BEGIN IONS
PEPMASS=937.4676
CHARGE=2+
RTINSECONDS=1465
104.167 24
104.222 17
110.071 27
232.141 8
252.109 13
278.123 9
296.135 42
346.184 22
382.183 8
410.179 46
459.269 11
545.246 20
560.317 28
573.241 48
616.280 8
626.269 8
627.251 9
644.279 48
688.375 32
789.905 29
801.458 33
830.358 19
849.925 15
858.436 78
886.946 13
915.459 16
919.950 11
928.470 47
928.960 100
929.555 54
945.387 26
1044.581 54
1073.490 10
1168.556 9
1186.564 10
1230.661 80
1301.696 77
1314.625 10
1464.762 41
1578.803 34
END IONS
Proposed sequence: TGHNYAWDKLQTINGR [0.99]
Calculated mass: 1872.9231 Da
Mass error: -1.3 ppm
Intensity explained: 94%
Organism: Cellulophaga lytica
Neutral mass: 1872.921 Da
Annotation:
110.071 → immonium H
232.141 → y2
252.109 → internal HN
278.123 → b3-H2O
296.135 → b3
346.184 → y3
382.183 → a4
410.179 → b4
459.269 → y4
545.246 → a5
560.317 → y5
573.241 → b5
616.280 → a6
626.269 → b6-H2O
627.251 → b6-NH3
644.279 → b6
688.375 → y6
789.905 → y13++
801.458 → y7
830.358 → b7
849.925 → y14-NH3++
858.436 → y14++
886.946 → y15++
928.470 → prec-H2O++
928.960 → prec-NH3++
929.555 → y8
945.387 → b8
1044.581 → y9
1073.490 → b9
1168.556 → b10-H2O
1186.564 → b10
1230.661 → y10
1301.696 → y11
1314.625 → b11
1464.762 → y12
1578.803 → y13

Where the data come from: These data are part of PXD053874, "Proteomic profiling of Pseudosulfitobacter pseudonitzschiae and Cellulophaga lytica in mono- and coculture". Species listed for the study: Cellulophaga lytica and Pseudosulfitobacter pseudonitzschiae. Experimental condition: material: cells from agar colonies; medium: RMAR agar (1.2% agar). Peptides were generated by digestion with trypsin. Run on Orbitrap Exploris 480, fragmented with HCD.